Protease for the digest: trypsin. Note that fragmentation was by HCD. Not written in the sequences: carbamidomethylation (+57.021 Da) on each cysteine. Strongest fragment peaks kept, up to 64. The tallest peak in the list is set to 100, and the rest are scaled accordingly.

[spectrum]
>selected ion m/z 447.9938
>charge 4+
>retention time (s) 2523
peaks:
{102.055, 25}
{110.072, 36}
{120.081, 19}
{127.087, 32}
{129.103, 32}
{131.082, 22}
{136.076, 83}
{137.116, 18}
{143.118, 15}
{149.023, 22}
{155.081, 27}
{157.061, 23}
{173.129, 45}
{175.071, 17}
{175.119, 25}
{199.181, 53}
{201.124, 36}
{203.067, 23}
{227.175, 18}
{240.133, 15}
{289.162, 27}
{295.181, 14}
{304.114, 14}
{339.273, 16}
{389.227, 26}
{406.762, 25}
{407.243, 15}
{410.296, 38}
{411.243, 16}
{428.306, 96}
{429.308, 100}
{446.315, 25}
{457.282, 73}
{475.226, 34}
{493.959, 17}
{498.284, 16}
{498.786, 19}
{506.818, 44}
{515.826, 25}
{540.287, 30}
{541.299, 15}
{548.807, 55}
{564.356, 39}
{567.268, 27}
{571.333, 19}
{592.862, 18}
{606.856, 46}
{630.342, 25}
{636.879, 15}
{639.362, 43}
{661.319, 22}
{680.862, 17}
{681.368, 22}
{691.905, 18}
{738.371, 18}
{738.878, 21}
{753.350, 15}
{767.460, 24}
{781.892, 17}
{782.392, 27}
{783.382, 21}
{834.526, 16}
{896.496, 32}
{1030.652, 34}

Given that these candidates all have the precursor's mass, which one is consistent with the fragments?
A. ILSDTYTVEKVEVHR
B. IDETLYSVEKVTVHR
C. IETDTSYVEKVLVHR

Select A (ILSDTYTVEKVEVHR).

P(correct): 0.99
Fragment assignments: 175.119 y1 +R; 411.243 y3 +VH; 540.287 y4 +E; 639.362 y5 +V; 767.460 y6 +K; 896.496 y7 +E; 498.284 y8++ +V; 548.807 y9++ +T; 630.342 y10++ +Y; 680.862 y11++ +T; 738.371 y12++ +D; 781.892 y13++ +S; 227.175 b2 +IL; 199.181 a2; 304.114 int(SDT); 102.055 immonium E; 110.072 immonium H; 136.076 immonium Y; 498.786 y8++ M+1; 681.368 y11++ M+1; 738.878 y12++ M+1; 782.392 y13++ M+1